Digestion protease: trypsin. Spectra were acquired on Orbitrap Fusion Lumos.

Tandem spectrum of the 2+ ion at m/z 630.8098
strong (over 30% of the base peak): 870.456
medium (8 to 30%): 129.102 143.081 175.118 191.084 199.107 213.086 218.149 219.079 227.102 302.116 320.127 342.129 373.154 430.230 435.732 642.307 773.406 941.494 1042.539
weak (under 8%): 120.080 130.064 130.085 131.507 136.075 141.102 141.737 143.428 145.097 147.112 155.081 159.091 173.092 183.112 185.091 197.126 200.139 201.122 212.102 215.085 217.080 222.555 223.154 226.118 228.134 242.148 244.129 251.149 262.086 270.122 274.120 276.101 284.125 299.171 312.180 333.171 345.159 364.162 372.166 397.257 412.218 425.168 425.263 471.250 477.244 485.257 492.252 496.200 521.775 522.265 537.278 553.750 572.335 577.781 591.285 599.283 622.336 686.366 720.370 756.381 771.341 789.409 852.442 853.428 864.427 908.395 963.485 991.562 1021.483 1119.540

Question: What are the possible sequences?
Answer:
  SMTAPSNFLHR - 99%

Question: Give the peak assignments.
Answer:
120.080,immonium F
145.097,internal-TA-CO
155.081,internal-TA-H2O
173.092,internal-TA
175.118,y_1
185.091,internal-PS
191.084,a_2
219.079,b_2
223.154,internal-LH-CO
251.149,internal-LH
302.116,b_3-H2O
312.180,y_2
320.127,b_3
373.154,b_4-H2O
425.263,y_3
435.732,y_7 2+
471.250,y_8 2+
521.775,y_9 2+
572.335,y_4
686.366,y_5
756.381,y_6-NH3
773.406,y_6
852.442,y_7-H2O
853.428,y_7-NH3
870.456,y_7
941.494,y_8
1042.539,y_9

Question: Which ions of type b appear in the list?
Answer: b2 and b3.